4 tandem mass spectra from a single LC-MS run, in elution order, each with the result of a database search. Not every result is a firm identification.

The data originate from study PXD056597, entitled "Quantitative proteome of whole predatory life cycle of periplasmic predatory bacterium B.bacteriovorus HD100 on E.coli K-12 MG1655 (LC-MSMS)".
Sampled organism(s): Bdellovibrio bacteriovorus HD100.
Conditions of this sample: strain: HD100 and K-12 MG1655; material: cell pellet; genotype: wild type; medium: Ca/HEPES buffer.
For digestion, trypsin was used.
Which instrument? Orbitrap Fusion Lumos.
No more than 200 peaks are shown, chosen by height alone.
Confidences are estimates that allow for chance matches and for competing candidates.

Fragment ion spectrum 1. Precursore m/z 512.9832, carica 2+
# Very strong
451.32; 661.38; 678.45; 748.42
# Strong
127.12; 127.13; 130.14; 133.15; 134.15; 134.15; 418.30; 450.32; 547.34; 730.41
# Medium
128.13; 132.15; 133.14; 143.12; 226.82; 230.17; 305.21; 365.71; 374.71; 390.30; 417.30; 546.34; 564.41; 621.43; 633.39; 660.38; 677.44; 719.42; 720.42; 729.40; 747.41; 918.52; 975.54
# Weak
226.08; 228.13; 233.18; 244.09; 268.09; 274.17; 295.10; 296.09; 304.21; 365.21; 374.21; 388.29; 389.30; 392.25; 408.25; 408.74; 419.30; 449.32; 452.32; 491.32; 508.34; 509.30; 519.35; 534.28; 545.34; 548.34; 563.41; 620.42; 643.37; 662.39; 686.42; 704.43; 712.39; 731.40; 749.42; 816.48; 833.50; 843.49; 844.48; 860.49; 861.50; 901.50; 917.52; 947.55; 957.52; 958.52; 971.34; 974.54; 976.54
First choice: no peptide assigned
Several fragments fit a peptide of similar m/z: (tmtpro)-LENSLGGIK(tmtpro)/3 at m/z 513.65, with y1 451.32, b2 547.34, y2 564.41, y3 621.43, b3 661.38, y4 678.45, b4 748.42, b5 861.50, b6 918.52, b7 975.54

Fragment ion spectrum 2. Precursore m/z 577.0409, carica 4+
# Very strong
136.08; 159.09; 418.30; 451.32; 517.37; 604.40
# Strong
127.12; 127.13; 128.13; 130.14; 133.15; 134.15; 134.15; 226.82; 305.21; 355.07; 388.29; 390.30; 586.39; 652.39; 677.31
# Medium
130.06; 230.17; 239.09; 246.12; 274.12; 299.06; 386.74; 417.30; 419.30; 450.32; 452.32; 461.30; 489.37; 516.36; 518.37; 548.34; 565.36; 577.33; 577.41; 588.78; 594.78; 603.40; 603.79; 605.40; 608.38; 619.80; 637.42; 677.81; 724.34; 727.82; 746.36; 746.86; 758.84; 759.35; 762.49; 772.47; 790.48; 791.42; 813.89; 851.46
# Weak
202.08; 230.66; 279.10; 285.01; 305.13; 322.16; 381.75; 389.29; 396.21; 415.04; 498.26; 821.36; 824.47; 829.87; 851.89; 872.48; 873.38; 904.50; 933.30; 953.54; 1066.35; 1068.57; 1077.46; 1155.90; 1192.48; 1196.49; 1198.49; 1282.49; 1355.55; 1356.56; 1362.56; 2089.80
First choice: none found

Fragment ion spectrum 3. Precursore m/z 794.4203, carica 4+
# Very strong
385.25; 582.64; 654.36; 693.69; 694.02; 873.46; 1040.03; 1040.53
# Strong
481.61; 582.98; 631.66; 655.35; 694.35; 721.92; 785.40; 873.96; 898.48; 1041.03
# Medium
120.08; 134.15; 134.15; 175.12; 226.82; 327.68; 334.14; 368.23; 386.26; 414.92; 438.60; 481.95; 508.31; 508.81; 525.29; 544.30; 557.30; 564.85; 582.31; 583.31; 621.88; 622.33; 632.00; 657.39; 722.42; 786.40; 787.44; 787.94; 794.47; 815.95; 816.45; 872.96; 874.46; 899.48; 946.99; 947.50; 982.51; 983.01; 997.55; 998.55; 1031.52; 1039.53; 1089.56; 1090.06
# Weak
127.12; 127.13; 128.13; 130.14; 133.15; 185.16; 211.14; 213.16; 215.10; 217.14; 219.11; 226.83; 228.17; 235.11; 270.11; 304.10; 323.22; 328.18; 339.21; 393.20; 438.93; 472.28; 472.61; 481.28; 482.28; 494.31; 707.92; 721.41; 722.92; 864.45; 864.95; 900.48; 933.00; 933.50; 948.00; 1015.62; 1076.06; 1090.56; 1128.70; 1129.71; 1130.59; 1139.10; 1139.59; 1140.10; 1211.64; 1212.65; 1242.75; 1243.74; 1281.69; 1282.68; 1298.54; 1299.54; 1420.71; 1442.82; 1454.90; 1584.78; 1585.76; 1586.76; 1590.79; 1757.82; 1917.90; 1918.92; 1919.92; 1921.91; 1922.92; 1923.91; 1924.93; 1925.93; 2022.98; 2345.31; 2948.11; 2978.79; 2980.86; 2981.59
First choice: none found

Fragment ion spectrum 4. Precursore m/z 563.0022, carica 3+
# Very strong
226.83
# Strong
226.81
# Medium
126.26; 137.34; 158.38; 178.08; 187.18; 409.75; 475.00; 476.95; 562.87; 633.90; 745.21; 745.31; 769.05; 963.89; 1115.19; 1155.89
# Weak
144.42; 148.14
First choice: no confident match